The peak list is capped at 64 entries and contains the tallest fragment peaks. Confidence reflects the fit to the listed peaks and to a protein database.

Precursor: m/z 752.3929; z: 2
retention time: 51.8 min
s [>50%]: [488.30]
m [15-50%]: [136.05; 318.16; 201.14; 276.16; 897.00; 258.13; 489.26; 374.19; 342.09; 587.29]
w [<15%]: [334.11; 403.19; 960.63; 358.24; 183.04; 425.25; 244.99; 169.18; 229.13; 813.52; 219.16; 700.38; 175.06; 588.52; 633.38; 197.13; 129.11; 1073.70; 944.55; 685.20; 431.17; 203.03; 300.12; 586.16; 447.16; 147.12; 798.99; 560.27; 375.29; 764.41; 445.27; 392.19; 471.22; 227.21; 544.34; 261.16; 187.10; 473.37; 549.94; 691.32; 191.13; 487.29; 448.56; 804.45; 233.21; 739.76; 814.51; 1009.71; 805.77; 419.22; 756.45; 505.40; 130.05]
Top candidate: MADIIM(+15.99)ILVPDEK
P(correct): 0.98
Formula: C66H114N14O21S2; Theoretical neutral mass: 1502.7724 Da; Precursor error: -0.8 ppm; Bond coverage: 10 of 12; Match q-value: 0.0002; From protein: Ketol-acid reductoisomerase (NADP(+)) (ilvC, B8I1T8); Measured neutral mass: 1502.771 Da
Interpreted peaks: 129.11 y1-H2O, 147.12 y1, 175.06 a2, 203.03 b2, 258.13 y2-H2O, 276.16 y2, 300.12 b3-H2O, 318.16 b3, 374.19 y3-NH3, 403.19 a4, 431.17 b4, 471.22 y4-NH3, 488.30 y4, 489.26 y4+i, 544.34 b5, 587.29 y5, 691.32 b6, 700.38 y6, 804.45 b7, 813.52 y7, 814.51 y7+i, 960.63 y8, 1073.70 y9

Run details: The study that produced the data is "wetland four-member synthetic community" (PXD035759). Recorded for this sample: organism: Ruminiclostridium cellulolyticum + Desulfovibrio vulgaris + Methanospirillum hungatei + Methanosaeta concilii; strain: H10 + Hildenborough + JF-1 + GP6; material: cells (quad-culture cell pellet); medium: modified VM medium with 10 g/L cellulose. The sample was digested using trypsin. Acquisition: HCD on LTQ Orbitrap Elite. Fragment masses are of low resolution, good to about 0.5 m/z.